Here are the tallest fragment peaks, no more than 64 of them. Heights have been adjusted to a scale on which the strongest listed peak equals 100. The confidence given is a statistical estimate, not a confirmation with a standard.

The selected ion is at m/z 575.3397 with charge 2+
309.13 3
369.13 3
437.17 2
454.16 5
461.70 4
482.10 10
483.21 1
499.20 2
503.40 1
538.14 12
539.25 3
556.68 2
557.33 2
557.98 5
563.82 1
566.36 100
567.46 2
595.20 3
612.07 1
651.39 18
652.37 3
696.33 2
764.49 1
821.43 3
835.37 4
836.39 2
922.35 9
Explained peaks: y3+ = 309.13, b4-NH3+ = 369.13, y4+ = 437.17, y9++ = 461.70, b5-NH3+ = 482.10, b5-NH3+ isotope = 483.21, b5+ = 499.20, y5+ = 538.14, y5+ isotope = 539.25, precursor-H2O++ = 566.36, b6-NH3+ = 595.20, y6+ = 651.39, y6+ isotope = 652.37, y8+ = 821.43, y9+ = 922.35
Peptide candidates:
- QVTGIITQGAR[+6.0201] (confidence 99%)
Chemical formula: C42[13C]6H86N16O16
Calculated mass: 1148.6609 Da
Explained intensity: 86%
Bonds covered: 6 of 10
Organism: Mus musculus
Neutral mass: 1148.665 Da
Residues the ladder does not order: Q1-V2, G4-I5, G9-R11

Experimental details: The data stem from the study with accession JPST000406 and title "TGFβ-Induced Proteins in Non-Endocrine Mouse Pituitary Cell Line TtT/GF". The sample was obtained from Mus musculus. Sample details: strain: TtT/GF; material: cultured cells; silac mix: vehicle (light) and SB431542 TGFβ receptor I inhibitor (heavy); fraction: fraction 21. The enzyme used for digestion was trypsin. The instrument was LTQ Orbitrap. Expect fragment mass errors of up to 0.5 m/z.